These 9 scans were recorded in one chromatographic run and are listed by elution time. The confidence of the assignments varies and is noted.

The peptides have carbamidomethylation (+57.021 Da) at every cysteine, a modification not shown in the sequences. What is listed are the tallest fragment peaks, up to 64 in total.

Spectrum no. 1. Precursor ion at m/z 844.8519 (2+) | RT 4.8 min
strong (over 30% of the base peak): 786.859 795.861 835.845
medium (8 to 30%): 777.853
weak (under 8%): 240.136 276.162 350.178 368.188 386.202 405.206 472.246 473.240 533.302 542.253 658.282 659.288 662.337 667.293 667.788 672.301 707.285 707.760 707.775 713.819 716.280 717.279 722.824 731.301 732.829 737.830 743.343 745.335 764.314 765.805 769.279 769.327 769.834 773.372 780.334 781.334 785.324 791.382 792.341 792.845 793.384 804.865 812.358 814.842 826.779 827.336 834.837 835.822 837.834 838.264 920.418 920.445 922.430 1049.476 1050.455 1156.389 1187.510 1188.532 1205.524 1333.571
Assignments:
ion	m/z
b2-H2O+	240.136
y2+	276.162
b3-H2O+	368.188
b3+	386.202
y3+	405.206
b4+	473.240
y4+	533.302
b5-H3PO4+	542.253
b11-H3PO4++	658.282
y5+	662.337
y11-H3PO4++	667.293
y11-H3PO4++ isotope	667.788
b11++	707.285
y11-NH3++	707.775
y11++	716.280
b6+	769.279
y6-H2O+	773.372
y12++	780.334
y6+	791.382
prec-H3PO4++	795.861
prec-H2O++	835.845
y7+	920.445
y8+	1049.476
b9+	1156.389
y10-H3PO4+	1205.524
y11-H3PO4+	1333.571
Top candidate: EKQSS[Phospho]EEEEKETR (80%); alternatively EKQS[Phospho]SEEEEKETR (15%)
The site of the modification is ambiguous.

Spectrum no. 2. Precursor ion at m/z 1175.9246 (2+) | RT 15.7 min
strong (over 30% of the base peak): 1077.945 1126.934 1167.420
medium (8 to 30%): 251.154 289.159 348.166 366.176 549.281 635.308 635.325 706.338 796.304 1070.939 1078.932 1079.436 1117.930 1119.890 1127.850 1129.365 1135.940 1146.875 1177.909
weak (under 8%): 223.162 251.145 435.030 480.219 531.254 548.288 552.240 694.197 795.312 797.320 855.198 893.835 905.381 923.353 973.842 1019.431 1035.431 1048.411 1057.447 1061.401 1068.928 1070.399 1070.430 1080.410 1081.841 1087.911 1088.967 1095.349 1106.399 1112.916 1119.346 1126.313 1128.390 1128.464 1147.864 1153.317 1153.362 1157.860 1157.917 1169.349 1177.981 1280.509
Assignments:
ion	m/z
b2+	251.154
y3+	289.159
b3-H2O+	348.166
b3+	366.176
y6-NH3+	531.254
y6+	548.288
b5+	552.240
y7+	635.308
y8+	706.338
b7+	796.304
prec-H3PO4++	1126.934
prec-NH3++	1167.420
Top candidate: HLDGEEDGSS[Phospho]DQS[Phospho]QASGTTGGR (40%); alternatively HLDGEEDGS[Phospho]S[Phospho]DQSQASGTTGGR (35%); alternatively HLDGEEDGS[Phospho]SDQS[Phospho]QASGTTGGR (15%)
The site of the modification is ambiguous.

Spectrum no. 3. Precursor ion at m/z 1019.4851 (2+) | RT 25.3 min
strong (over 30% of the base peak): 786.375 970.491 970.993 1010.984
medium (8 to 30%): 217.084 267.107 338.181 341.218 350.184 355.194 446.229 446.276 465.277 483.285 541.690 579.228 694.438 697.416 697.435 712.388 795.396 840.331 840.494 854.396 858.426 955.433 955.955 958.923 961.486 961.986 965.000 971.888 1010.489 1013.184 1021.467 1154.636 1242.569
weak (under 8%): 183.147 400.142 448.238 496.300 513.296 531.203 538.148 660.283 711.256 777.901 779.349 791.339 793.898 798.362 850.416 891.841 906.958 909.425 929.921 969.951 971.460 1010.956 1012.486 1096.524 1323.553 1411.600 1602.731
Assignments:
ion	m/z
b3+	355.194
y4+	446.229
b4-H2O+	465.277
b4+	483.285
y7+	786.375
b7+	840.494
y17++	955.433
prec-H3PO4++	970.491
prec-H3PO4++ isotope	970.993
prec-H2O++	1010.489
prec-NH3++	1010.984
b11-H3PO4+	1154.636
Top candidate: KPEKPLFSSAS[Phospho]PQDSSPR (45%); alternatively KPEKPLFSS[Phospho]ASPQDSSPR (25%); alternatively KPEKPLFS[Phospho]SASPQDSSPR (20%)
The site of the modification is ambiguous.

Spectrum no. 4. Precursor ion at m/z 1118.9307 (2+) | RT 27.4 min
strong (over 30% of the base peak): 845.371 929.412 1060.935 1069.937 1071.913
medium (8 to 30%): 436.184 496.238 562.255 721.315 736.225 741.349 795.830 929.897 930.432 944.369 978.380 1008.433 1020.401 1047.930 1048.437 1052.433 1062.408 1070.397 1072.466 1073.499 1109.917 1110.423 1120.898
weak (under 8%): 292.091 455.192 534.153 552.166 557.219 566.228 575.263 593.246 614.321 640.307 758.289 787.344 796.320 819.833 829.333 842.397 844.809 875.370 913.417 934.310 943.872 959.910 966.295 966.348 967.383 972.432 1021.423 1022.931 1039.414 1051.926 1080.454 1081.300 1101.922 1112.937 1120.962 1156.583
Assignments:
ion	m/z
y6+	640.307
b6+	736.225
y7+	741.349
y8+	842.397
y16-NH3++	875.370
b8+	966.295
y17++	967.383
y19-H2O++	1052.433
prec-H3PO4++	1069.937
b9+	1081.300
prec-H2O++	1109.917
prec-NH3++	1110.423
Top candidate: DSTS[Phospho]QHDDDNISTTSGFSSR (60%); alternatively DS[Phospho]TSQHDDDNISTTSGFSSR (20%); alternatively DST[Phospho]SQHDDDNISTTSGFSSR (10%)
The site of the modification is ambiguous.

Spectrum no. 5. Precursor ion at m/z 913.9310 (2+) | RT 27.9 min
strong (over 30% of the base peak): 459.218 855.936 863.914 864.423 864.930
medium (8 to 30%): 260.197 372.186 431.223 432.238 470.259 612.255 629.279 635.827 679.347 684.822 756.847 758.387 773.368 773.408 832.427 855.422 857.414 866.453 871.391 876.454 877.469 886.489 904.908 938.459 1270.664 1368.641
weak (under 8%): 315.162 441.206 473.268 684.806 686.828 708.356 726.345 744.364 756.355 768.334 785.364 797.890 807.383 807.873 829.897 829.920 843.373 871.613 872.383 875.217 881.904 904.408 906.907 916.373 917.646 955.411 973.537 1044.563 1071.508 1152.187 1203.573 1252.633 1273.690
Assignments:
ion	m/z
y2+	260.197
b4+	315.162
b5+	372.186
a6+	431.223
y4+	432.238
b6-H2O+	441.206
b6+	459.218
y13-H3PO4++	635.827
y14-H3PO4++	679.347
y13++	684.822
b9+	756.355
y15++	756.847
y16-H3PO4++	758.387
y8-H3PO4+	773.408
y16++	807.383
b10+	843.373
prec-H3PO4++	864.930
y8+	871.391
y9-H3PO4+	886.489
b11-H2O+	938.459
y10-H3PO4+	973.537
y11-H3PO4+	1044.563
y10+	1071.508
y13-H3PO4+	1270.664
y13+	1368.641
Top candidate: GGVTGSPEASISGS[Phospho]KGDLK (75%); alternatively GGVTGSPEASIS[Phospho]GSKGDLK (25%)
The site of the modification is ambiguous.

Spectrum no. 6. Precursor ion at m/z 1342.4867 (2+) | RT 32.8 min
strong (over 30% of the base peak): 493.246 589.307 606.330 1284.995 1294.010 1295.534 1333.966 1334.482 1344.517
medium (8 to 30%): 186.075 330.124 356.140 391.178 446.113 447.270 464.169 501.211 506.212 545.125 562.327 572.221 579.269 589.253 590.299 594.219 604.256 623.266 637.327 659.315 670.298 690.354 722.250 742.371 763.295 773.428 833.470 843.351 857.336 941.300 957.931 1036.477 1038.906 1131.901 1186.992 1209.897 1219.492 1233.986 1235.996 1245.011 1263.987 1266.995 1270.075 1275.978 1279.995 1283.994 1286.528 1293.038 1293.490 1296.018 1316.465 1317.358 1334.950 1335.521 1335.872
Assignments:
ion	m/z
y3+	391.178
b4+	493.246
y4+	506.212
y5-H3PO4+	589.253
b5-NH3+	589.307
b11-NH3++	604.256
b5+	606.330
prec-H3PO4++	1293.490
prec-NH3++	1333.966
Top candidate: QQHVISTEEGDMMETNS[Phospho]T[Phospho]DDEK (15%); alternatively QQHVISTEEGDMMET[Phospho]NST[Phospho]DDEK (15%); alternatively QQHVISTEEGDMMET[Phospho]NS[Phospho]TDDEK (5%); alternatively QQHVIS[Phospho]TEEGDMMETNST[Phospho]DDEK (5%)
The site of the modification is ambiguous.

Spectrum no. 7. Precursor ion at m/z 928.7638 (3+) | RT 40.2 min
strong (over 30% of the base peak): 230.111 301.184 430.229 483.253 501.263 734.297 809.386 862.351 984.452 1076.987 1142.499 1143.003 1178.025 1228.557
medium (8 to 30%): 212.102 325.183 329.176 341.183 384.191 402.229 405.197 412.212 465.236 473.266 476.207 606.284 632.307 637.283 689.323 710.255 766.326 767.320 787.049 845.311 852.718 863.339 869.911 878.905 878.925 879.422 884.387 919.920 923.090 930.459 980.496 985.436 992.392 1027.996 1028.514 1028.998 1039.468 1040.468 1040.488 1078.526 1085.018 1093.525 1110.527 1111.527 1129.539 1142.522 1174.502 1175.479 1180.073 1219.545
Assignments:
ion	m/z
b3-H2O+	212.102
b3+	230.111
a4+	301.184
b4+	329.176
y7++	405.197
b5-H2O+	412.212
b5+	430.229
b6-H2O+	483.253
b6+	501.263
b7+	632.307
b8+	689.323
y7+	809.386
y17-H3PO4++	878.925
y16++	884.387
prec-NH3+++	923.090
b10+	930.459
y18++	984.452
y20-H3PO4++	1027.996
y19-H2O++	1039.468
y20++	1076.987
y21-H3PO4++	1093.525
y21++	1142.522
y10+	1174.502
y22++	1178.025
y23-H2O++	1219.545
y23++	1228.557
Top candidate: ASAVTAMGQLSSQGLHAPTS[Phospho]PEHAEAR (80%); alternatively ASAVTAMGQLSSQGLHAPT[Phospho]SPEHAEAR (5%)
The site of the modification is ambiguous.

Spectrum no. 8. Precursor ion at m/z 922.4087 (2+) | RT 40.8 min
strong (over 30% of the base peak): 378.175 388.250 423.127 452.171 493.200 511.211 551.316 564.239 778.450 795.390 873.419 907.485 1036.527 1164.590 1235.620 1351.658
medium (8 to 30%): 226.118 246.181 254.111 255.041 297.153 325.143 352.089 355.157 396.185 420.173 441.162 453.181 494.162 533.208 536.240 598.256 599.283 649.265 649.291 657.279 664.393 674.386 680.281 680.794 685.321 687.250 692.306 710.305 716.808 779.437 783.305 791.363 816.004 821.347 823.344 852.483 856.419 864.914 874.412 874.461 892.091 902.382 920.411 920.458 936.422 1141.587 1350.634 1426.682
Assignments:
ion	m/z
y2+	246.181
b3-H3PO4+	254.111
b2+	255.041
b3+	352.089
int PAAD	355.157
y4+	388.250
b5-H3PO4+	396.185
b4+	423.127
b5+	494.162
b6-H3PO4+	511.211
y5+	551.316
y6+	664.393
b8-H3PO4+	710.305
y7+	778.450
y15++	795.390
prec-H3PO4++	873.419
y8+	907.485
y9+	1036.527
y10+	1164.590
y11+	1235.620
y12+	1350.634
Top candidate: SS[Phospho]PAADAQEENLYAAVK (85%); alternatively S[Phospho]SPAADAQEENLYAAVK (15%)
The site of the modification is ambiguous.
Modified residues: phosphorylation on S2
Intensity explained: 50%

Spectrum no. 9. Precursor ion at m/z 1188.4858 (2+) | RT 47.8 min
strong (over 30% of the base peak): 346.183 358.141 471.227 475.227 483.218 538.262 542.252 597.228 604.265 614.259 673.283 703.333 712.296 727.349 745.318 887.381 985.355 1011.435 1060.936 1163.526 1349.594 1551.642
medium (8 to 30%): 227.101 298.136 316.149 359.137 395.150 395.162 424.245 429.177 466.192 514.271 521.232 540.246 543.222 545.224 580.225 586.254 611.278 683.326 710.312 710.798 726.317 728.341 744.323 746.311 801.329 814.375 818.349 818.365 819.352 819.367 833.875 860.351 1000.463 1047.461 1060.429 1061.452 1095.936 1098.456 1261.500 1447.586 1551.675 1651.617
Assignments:
ion	m/z
int PE	227.101
int APE	298.136
int LSD	316.149
y3+	346.183
int PEM	358.141
int APEM	429.177
b5-NH3+	466.192
int PEML	471.227
y4+	475.227
b5+	483.218
y5-H2O+	586.254
b6-NH3+	597.228
y5+	604.265
b6+	614.259
int PEMLSD	673.283
y6+	703.333
b7-NH3+	710.312
b7+	727.349
y7-NH3+	801.329
b8+	814.375
y7+	818.365
y8-H3PO4+	887.381
y8+	985.355
y9-H3PO4+	1000.463
y18-H3PO4++	1011.435
y18++	1060.429
y18++ isotope	1060.936
y19++	1095.936
y9+	1098.456
y10-H3PO4+	1163.526
y10+	1261.500
y12-H3PO4+	1349.594
y12+	1447.586
y14-H3PO4+	1551.642
Top candidate: ANAPEMLSDGEYIS[Phospho]DVEEGNR (99%)
Modified residues: phosphorylation on S14
Intensity explained: 70%

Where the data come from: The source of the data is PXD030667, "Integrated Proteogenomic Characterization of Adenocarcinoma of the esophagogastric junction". The sample was obtained from Homo sapiens. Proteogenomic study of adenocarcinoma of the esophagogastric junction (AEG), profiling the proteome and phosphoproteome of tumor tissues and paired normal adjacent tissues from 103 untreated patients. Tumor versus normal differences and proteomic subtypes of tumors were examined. Peptides were generated by digestion with trypsin. Instrument = autoflex.